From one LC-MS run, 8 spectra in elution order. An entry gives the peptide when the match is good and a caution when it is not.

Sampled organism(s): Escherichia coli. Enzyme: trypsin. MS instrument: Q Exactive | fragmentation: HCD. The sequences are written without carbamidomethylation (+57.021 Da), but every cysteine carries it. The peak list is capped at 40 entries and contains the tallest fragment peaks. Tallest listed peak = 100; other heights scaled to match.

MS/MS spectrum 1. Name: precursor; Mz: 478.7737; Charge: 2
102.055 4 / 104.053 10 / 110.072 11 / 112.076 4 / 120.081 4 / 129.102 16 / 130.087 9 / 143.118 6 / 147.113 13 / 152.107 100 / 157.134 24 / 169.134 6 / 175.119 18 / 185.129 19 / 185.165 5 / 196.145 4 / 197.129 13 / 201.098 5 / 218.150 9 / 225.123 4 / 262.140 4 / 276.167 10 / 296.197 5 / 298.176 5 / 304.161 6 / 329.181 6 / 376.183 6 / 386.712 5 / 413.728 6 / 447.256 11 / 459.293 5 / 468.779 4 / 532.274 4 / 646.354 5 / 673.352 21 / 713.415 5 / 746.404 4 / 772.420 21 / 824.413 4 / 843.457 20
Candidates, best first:
  IAVK[+68.0262]TNDK (0.95)
Calculated monoisotopic mass: 955.5338 Da
Precursor mass error: -1.0 ppm
Species: Escherichia coli
Fragment matches:
y1-H2O	129.102
y1-NH3	130.087
y1	147.113
a2	157.134
b2	185.129
y2	262.140
y3	376.183
y6^2	386.712
y5	673.352
y6	772.420
y7	843.457

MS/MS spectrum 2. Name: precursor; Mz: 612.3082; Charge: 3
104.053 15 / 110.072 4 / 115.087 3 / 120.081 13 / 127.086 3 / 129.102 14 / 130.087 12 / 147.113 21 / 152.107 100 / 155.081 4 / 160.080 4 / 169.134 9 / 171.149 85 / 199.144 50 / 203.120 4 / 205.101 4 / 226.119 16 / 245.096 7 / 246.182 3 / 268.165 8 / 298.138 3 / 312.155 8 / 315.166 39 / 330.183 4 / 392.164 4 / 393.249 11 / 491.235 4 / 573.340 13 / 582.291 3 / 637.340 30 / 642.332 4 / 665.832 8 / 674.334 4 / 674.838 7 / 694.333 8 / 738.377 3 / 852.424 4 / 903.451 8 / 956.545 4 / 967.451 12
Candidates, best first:
  VVMTGPSK[+68.0262]DNTPM[+15.9949]FVK (0.99)
Calculated monoisotopic mass: 1833.9005 Da
Precursor mass error: +1.2 ppm
Species: Escherichia coli
Fragment matches:
Imm-M	104.053
Imm-F	120.081
internal-GP-CO	127.086
y1-H2O	129.102
y1-NH3	130.087
y1	147.113
internal-GP	155.081
a2	171.149
b2	199.144
internal-PM[+15.9949]	245.096
y2	246.182
internal-K[+68.0262]D	312.155
b3	330.183
internal-PM[+15.9949]F	392.164
y3	393.249
internal-PM[+15.9949]FV	491.235
y5-CH4SO	573.340
y9^2	582.291
y5	637.340
y11-CH4SO^2	642.332
y11-NH3^2	665.832
y11^2	674.334
y12-NH3^2	694.333
y6	738.377
y7	852.424
y8-CH4SO	903.451
y8	967.451

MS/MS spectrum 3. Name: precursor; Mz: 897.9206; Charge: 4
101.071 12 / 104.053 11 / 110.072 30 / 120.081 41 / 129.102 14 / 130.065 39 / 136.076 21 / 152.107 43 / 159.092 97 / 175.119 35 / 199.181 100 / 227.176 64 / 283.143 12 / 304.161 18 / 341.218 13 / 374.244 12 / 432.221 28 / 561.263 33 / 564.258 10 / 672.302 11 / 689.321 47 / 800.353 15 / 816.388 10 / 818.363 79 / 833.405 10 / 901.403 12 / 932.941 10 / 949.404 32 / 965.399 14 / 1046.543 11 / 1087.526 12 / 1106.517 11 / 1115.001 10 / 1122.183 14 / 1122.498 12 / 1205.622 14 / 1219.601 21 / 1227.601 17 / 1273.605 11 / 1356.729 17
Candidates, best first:
  ILFYTGVNHK[+68.0262]IGEVHDGAATM[+15.9949]DWMEQEQER (0.75)
  ILFYTGVNHK[+68.0262]IGEVHDGAATMDWM[+15.9949]EQEQER (0.10)
Species: Escherichia coli
Fragment matches (top candidate):
Imm-Q	101.071
Imm-M	104.053
Imm-H	110.072
Imm-F	120.081
Imm-Y	136.076
Imm-W	159.092
y1	175.119
a2	199.181
b2	227.176
y2	304.161
b3	374.244
y3	432.221
y4	561.263
y5	689.321
y6-H2O	800.353
y6	818.363
y7	949.404
b22^2	1227.601

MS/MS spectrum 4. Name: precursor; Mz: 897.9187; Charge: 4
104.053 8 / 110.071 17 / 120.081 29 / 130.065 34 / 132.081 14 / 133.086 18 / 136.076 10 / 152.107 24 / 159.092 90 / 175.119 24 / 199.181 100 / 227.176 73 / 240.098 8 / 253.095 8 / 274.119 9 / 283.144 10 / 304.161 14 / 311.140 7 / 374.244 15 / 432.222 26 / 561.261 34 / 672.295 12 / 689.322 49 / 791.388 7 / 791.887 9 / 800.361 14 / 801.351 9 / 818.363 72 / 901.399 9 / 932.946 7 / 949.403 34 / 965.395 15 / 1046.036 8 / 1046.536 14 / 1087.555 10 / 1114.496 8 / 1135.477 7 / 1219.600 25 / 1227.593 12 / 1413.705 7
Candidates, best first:
  ILFYTGVNHK[+68.0262]IGEVHDGAATM[+15.9949]DWMEQEQER (0.90)
Calculated monoisotopic mass: 3587.6450 Da
Precursor mass error: +0.2 ppm
Species: Escherichia coli
Fragment matches:
Imm-M	104.053
Imm-H	110.071
Imm-F	120.081
Imm-Y	136.076
Imm-W	159.092
y1	175.119
a2	199.181
b2	227.176
internal-HD	253.095
internal-FY-CO	283.144
y2	304.161
internal-FY	311.140
b3	374.244
y3	432.222
y4	561.261
y5-NH3	672.295
y5	689.322
y6-H2O	800.361
y6	818.363
y7	949.403
b19^2	1046.036
b19^2 isotope	1046.536
b20-H2O^2	1087.555
y8	1135.477
b22^2	1227.593

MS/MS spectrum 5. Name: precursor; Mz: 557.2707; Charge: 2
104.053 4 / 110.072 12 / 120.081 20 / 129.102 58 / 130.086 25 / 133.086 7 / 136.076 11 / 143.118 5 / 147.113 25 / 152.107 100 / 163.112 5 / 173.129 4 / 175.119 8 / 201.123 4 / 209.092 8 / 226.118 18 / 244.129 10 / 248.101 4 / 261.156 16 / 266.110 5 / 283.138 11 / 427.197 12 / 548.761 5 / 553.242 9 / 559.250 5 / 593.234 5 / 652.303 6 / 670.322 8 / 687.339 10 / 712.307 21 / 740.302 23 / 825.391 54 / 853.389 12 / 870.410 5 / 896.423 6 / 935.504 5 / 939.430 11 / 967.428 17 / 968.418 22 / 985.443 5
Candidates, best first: none found

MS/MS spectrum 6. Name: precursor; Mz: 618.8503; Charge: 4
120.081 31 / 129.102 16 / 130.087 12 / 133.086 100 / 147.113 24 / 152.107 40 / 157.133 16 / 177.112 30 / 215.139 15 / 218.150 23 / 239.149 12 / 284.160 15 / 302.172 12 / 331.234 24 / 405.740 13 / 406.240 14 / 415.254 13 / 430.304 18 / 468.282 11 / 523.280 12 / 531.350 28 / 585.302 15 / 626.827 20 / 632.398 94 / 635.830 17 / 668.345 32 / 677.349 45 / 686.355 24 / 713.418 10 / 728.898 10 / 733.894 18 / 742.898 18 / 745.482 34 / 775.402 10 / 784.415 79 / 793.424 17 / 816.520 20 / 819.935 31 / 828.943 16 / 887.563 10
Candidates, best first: unidentified

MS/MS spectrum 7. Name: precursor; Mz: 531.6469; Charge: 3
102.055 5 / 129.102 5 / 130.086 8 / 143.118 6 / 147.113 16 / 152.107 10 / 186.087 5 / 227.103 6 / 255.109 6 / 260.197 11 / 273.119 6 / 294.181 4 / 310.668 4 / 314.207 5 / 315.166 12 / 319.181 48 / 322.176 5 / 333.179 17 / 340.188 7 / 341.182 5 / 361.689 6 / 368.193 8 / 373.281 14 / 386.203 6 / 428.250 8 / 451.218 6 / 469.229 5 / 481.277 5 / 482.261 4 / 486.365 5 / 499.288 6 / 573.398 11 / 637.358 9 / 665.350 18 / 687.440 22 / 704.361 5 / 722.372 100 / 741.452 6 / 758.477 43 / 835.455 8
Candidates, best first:
  EDLPPLVALTANVLK (0.80)
  something else (0.20)
Fragment matches:
a1	102.055
y1-H2O	129.102
y1-NH3	130.086
y1	147.113
y2	260.197
internal-TANV	386.203
a6	637.358
b6	665.350
y7-NH3	741.452
y7	758.477
b8	835.455

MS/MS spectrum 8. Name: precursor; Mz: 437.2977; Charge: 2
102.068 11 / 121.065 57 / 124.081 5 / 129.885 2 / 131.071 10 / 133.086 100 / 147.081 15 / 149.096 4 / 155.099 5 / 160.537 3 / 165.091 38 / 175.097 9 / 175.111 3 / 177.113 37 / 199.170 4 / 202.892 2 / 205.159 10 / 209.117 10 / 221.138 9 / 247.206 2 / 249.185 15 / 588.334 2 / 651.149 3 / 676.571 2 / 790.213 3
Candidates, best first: not identified